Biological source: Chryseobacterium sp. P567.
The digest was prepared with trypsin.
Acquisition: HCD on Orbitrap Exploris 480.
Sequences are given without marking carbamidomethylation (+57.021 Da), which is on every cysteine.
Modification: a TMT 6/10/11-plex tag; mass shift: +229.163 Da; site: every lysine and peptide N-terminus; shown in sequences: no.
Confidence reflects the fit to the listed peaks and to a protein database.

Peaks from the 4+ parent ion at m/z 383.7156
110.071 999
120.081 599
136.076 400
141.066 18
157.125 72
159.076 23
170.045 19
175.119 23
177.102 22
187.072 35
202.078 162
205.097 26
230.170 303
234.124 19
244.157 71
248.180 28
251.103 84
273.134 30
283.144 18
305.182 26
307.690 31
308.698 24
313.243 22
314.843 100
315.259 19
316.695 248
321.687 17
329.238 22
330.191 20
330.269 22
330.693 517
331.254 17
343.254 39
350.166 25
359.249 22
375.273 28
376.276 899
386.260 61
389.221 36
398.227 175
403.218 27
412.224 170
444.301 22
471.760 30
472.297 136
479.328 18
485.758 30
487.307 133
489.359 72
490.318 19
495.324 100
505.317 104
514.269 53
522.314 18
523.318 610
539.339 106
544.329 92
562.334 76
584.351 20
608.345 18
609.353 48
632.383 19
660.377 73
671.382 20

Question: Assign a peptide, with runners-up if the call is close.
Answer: VGHHYFGEK, confident

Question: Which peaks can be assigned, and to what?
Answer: 376.276 -> y1, 505.317 -> y2, 562.334 -> y3, 329.238 -> b1, 386.260 -> b2, 523.318 -> b3, 660.377 -> b4, 330.693 -> b4^2, 412.224 -> b5^2, 485.758 -> b6^2, 514.269 -> b7^2, 359.249 -> y1-17, 487.307 -> y2-18, 244.157 -> y2-18^2, 544.329 -> y3-18, 321.687 -> b4-18^2, 403.218 -> b5-18^2, 495.324 -> a3, 632.383 -> a4, 159.076 -> internal GE-28, 177.102 -> internal FG-28, 187.072 -> internal GE, 205.097 -> internal FG, 110.071 -> imm. H, 120.081 -> imm. F, 136.076 -> imm. Y, 230.170 -> tag ion